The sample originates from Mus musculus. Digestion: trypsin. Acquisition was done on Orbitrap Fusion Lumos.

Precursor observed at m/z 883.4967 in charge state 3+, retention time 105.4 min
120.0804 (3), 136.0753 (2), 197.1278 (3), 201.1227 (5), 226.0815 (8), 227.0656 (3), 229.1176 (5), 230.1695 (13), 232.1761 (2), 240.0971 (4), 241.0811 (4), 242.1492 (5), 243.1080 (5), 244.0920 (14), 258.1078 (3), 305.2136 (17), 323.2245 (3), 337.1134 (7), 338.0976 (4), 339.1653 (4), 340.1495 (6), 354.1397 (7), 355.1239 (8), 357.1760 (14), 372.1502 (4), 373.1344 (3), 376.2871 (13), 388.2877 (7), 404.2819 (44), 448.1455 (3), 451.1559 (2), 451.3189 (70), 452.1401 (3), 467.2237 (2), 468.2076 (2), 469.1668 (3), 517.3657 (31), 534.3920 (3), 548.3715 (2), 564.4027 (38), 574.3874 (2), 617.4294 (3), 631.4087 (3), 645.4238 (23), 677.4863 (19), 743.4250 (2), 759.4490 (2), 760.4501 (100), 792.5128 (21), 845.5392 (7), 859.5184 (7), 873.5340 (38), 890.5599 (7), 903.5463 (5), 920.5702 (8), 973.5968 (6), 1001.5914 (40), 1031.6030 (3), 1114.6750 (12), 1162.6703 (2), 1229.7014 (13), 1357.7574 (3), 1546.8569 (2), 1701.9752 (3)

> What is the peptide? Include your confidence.
[+304.2071]-VLQDLQLDQENQQDLLK[+304.2071] (confidence 99%)

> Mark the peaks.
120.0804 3 n/a
136.0753 2 n/a
197.1278 3 n/a
201.1227 5 internal DL-28
226.0815 8 n/a
227.0656 3 n/a
229.1176 5 internal DL
230.1695 13 n/a
232.1761 2 n/a
240.0971 4 internal QE-18
241.0811 4 n/a
242.1492 5 internal LQ
243.1080 5 internal NQ
244.0920 14 internal QD
258.1078 3 internal QE
305.2136 17 whole tag
323.2245 3 n/a
337.1134 7 n/a
338.0976 4 n/a
339.1653 4 n/a
340.1495 6 n/a
354.1397 7 internal QEN-18
355.1239 8 internal DQE-18
357.1760 14 internal LQD
372.1502 4 internal QEN
373.1344 3 internal DQE
376.2871 13 a1
388.2877 7 n/a
404.2819 44 b1
448.1455 3 n/a
451.1559 2 n/a
451.3189 70 y1
452.1401 3 n/a
467.2237 2 n/a
468.2076 2 n/a
469.1668 3 n/a
517.3657 31 b2
534.3920 3 n/a
548.3715 2 n/a
564.4027 38 y2
574.3874 2 n/a
617.4294 3 a3
631.4087 3 n/a
645.4238 23 b3
677.4863 19 y3
743.4250 2 b4-17
759.4490 2 n/a
760.4501 100 b4
792.5128 21 y4
845.5392 7 a5
859.5184 7 n/a
873.5340 38 b5
890.5599 7 n/a
903.5463 5 y5-17
920.5702 8 y5
973.5968 6 a6
1001.5914 40 b6
1031.6030 3 y6-17
1114.6750 12 b7
1162.6703 2 y7
1229.7014 13 b8
1357.7574 3 b9
1546.8569 2 n/a
1701.9752 3 n/a